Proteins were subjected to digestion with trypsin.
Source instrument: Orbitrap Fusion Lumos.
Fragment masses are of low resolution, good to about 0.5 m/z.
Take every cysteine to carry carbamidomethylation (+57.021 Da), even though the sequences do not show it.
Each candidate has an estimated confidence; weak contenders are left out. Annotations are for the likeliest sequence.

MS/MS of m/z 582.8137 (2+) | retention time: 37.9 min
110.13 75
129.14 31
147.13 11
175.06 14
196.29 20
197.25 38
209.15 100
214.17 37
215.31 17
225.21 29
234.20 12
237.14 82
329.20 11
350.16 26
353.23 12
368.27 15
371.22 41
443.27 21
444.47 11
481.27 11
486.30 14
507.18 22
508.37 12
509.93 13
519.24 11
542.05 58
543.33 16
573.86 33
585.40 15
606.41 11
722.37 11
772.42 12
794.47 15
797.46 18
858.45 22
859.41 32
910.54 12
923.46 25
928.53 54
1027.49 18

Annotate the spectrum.
y1-H2O 129.14
y1 147.13
a2 209.15
y2 234.20
b2 237.14
b3-H2O 350.16
y3-H2O 353.23
b3 368.27
y3 371.22
b4 481.27
y4 486.30
b9 2+ 509.93
parent-H2O 2+ 573.86
y5 585.40
b7 794.47
y7 797.46
y8-H2O 910.54
y8 928.53
y9 1027.49

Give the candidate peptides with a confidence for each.
HVMLVVDHSK
Chance of being right: 99%

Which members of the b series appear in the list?
b2, b3, b4, b7 and b9.

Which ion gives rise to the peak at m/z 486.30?
The ion y4 accounts for m/z 486.30: the last 4 residues (DHSK), charge 1+.

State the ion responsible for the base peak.
At m/z 209.15 the ion is a2, which denotes the first 2 residues (HV), charge 1+, minus CO.